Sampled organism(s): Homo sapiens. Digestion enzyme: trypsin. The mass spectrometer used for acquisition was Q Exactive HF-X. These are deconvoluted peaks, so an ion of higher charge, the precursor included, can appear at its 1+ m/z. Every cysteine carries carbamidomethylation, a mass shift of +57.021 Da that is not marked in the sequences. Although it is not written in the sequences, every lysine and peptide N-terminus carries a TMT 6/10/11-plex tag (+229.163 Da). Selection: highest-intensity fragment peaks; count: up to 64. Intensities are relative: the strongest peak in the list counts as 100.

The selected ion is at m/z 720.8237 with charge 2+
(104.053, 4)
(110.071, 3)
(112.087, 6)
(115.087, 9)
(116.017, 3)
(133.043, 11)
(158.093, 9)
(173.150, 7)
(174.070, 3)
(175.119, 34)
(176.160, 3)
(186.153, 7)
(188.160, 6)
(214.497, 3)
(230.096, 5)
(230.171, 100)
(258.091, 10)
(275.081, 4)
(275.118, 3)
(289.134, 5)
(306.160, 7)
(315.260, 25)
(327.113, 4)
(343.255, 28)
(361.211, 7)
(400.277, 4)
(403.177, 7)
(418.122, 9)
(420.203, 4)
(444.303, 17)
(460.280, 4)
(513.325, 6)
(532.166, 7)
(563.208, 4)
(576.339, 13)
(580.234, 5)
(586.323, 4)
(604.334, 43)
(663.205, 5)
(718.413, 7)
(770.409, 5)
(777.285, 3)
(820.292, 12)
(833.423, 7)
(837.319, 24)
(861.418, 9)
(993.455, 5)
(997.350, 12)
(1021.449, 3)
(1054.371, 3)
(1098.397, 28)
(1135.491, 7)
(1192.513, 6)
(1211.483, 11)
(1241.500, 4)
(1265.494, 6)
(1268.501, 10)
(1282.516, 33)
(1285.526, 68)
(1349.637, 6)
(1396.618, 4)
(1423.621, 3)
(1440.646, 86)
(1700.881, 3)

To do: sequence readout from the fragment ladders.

The precursor at m/z 720.8237 with charge 2+ has a neutral mass of 1439.633 Da.

From the C-terminus, the y series, with water plus one proton (19.018) as its origin:
y1 175.119: +156.101 = R
y2 306.160: +131.041 = M
y3 420.203: +114.043 = N
y4 580.234: +160.031 = C(+57.02)
y6 837.319: +257.085 = a gap that may be C(+57.02) + P, or E + Q (this step gives no order)
y7 997.350: +160.031 = C(+57.02)
y8 1098.397: +101.047 = T
The gap from the last y ion to the whole peptide (MH+) is 342.24, which corresponds to L/I with the terminal +229.16

Take a proton (1.007) as the start and read the b series from the N-terminus:
b1 343.255: +342.248 = L/I with the terminal +229.16
b2 444.303: +101.048 = T
b3 604.334: +160.031 = C(+57.02)
b5 861.418: +257.084 = a gap that may be C(+57.02) + P, or E + Q (this step gives no order)
b6 1021.449: +160.031 = C(+57.02)
b7 1135.491: +114.042 = N
Remainder from the last b ion to MH+ minus water: 287.14 = a gap that may be M + R, or T + W (this step gives no order)

What the steps support is LTC[gap 257.084]CNMR; they leave the rest open. Each L may be isoleucine.

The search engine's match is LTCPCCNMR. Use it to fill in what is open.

The gap of 257.084 is PC(cam), calculated 257.083.
Calculated mass 1439.634 Da; observed 1439.633 Da.

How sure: confident
Ion assignments: intact tag (230.171) | precursor (1440.646) | b3 (604.334) | y1 (175.119) | b1 (343.255) | y8 (1098.397) | a1 (315.260) | y6 (837.319) | b2 (444.303) | a3 (576.339) | y6-NH3 (820.292) | y7 (997.350) | imm. C(cam) (133.043) | b5 (861.418) | y1-NH3 (158.093) | int(CPC) (418.122) | b7 (1135.491) | y2 (306.160) | int(PCCN) (532.166) | a5 (833.423) | y3-NH3 (403.177) | imm. R-NH3 (112.087) | y4 (580.234) | y2-NH3 (289.134) | int(PCCNM) (663.205) | a6 (993.455) | b3-H2O (586.323) | y3 (420.203) | y4-NH3 (563.208) | imm. M (104.053) | b6 (1021.449)